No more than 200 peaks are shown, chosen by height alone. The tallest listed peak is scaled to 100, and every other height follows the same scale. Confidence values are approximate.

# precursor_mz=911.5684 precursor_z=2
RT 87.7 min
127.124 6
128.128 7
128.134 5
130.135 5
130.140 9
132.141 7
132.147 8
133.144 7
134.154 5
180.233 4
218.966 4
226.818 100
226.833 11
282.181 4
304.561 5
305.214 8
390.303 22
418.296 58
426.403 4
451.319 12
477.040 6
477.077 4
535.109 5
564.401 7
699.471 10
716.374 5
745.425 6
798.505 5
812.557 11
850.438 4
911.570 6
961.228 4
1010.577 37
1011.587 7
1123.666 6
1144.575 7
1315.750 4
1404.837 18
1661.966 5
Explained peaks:
y1: 451.319
y2: 564.401
y4: 798.505
y6: 1010.577
y7: 1123.666
y10: 1404.837
b1: 418.296
b4: 699.471
b5: 812.557
a1: 390.303
parent^2+: 911.570
internal-PAL: 282.181
intact tag: 305.214
reporter: 127.124
reporter: 128.128
reporter: 128.134
reporter: 130.135
reporter: 130.140
reporter: 132.141
reporter: 132.147
reporter: 133.144
reporter: 134.154
y6 13C: 1011.587
Call: [+304.2071]-IPALIPDAYIK[+304.2071]
Confidence in the match: almost certain
Mods: a TMTpro tag on the N-terminus and a TMTpro tag on K11; Formula: C75[13C]14H146N14[15N]4O21; Calculated mass: 1821.1261 Da; Precursor mass error: -2.1 ppm; Intensity explained: 61%; Neutral mass: 1821.122 Da; Order not fixed by the main ion series: P2-L4, P6-D7, A8-Y9

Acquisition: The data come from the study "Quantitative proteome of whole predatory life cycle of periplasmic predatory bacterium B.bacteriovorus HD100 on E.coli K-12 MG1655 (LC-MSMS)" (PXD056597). The specimen is from Bdellovibrio bacteriovorus HD100. The sample was digested using trypsin. The instrument used was Orbitrap Fusion Lumos.